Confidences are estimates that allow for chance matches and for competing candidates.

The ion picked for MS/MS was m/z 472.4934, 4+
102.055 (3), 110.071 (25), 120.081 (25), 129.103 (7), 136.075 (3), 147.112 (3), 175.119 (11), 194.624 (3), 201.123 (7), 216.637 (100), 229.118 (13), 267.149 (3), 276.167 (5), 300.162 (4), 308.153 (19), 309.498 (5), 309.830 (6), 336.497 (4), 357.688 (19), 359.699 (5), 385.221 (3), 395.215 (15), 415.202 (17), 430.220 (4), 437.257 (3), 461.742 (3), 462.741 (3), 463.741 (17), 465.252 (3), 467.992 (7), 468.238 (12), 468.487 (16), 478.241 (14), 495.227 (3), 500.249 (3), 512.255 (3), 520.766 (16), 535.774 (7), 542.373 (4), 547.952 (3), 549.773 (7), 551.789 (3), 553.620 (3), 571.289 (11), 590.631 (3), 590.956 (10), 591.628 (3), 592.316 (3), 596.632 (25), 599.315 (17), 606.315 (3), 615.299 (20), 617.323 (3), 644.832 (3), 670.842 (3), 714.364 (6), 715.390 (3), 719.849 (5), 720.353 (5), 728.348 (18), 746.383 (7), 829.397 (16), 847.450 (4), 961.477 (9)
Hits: {"VERVDFTNHLEDTRR": "almost certain"}
Molecular formula: C79H127N27O27
Intensity explained: 64%
Protein match: Serpin B7 (SERPINB7, O75635)
Protein's organism: Homo sapiens
Measured neutral mass: 1885.944 Da
Residues whose order the peaks leave open: V4-D5, T13-R14
Identified fragments: 102.055 = immonium E, 110.071 = immonium H, 120.081 = immonium F, 175.119 = y1, 201.123 = a2, 216.637 = y3++, 229.118 = b2, 300.162 = b5++, 309.498 = y7+++, 385.221 = b3, 395.215 = y6++, 430.220 = y10+++, 463.741 = y7++, 467.992 = p-H2O++++, 468.238 = p-NH3++++, 468.487 = p-NH3++++ isotope, 500.249 = ERVD internal, 512.255 = y8-NH3++, 520.766 = y8++, 549.773 = b9++, 553.620 = y13+++, 571.289 = y9++, 596.632 = y14+++, 599.315 = b5, 606.315 = b10++, 644.832 = y10++, 670.842 = b11++, 728.348 = b12++, 746.383 = b6, 961.477 = b8

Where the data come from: The sample is from Homo sapiens. Protease used: trypsin. Dissociation method: HCD.